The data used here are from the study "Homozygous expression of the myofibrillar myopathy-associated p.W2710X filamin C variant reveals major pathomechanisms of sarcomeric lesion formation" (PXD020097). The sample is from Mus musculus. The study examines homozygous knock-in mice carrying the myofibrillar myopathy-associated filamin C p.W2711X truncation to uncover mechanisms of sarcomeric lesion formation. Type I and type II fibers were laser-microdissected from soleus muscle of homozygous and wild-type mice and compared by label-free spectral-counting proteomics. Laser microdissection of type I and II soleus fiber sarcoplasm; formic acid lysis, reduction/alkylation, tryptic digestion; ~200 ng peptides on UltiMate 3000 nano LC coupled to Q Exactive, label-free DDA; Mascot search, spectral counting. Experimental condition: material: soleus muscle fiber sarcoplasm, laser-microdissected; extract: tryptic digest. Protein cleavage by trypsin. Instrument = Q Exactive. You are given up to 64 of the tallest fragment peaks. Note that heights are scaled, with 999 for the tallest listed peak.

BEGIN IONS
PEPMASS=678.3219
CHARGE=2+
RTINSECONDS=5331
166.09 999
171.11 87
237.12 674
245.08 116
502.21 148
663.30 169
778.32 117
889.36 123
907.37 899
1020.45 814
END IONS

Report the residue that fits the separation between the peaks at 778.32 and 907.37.
Observed difference: 129.05. Matching residue: glutamate (E). Residue mass: 129.04.

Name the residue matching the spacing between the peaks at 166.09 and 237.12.
The gap amounts to 71.03; the matching residue is alanine (A) at residue mass 71.04.

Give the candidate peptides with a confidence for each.
1. DEKEFEELVAF (99%)

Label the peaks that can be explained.
y1 = 166.09 | b7 = 907.37 | b8 = 1020.45 | y2 = 237.12 | b4 = 502.21 | b7-18 = 889.36 | b6 = 778.32 | b2 = 245.08 | int(VA) = 171.11

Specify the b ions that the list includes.
b2, b4, b6, b7 and b8.

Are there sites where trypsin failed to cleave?
The count is 1, after K3.

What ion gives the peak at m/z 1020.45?
m/z: 1020.45 | Ion: b8 | Description: the first 8 residues (DEKEFEEL), charge 1+